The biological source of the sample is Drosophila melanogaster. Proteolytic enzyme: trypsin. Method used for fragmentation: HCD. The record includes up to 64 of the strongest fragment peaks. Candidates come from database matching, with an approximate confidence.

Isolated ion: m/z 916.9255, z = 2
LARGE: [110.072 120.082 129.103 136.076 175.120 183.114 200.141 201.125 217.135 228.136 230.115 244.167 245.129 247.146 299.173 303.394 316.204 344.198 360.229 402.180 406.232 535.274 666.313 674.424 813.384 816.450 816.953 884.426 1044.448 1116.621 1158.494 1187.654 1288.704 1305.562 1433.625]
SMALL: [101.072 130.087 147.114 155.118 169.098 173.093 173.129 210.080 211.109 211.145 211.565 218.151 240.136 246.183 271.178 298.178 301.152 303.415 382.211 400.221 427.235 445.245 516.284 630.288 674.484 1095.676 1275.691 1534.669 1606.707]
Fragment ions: imm. Q = 101.072, imm. F = 120.082, y(1)-18 = 129.103, y(1)-17 = 130.087, y(1) = 147.114, a(2) = 200.141, y(2)-17 = 201.125, b(2)-17 = 211.109, y(2) = 218.151, b(2) = 228.136, a(3) = 271.178, b(3) = 299.173, internal-ATQ = 301.152, b(4)-18 = 382.211, b(4) = 400.221, y(4) = 406.232, y(5) = 535.274, y(6) = 666.313, y(7) = 813.384, y(8) = 884.426, y(9) = 1044.448, y(10) = 1158.494, y(11) = 1305.562, y(12) = 1433.625, y(13) = 1534.669
Possible peptides: {"NLATQFNC(cam)AFMETSAK": "secure, 99%"}
Formula: C78H121N21O26S2
Precursor error: +7.2 ppm
Matched intensity: 42%
Backbone bonds with an ion: 13 of 15
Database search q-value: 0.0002
Protein: Ras-related protein Rap1 (Rap1, P08645)
Species: Drosophila melanogaster
Residues the ladder does not order: N1-L2, T13-S14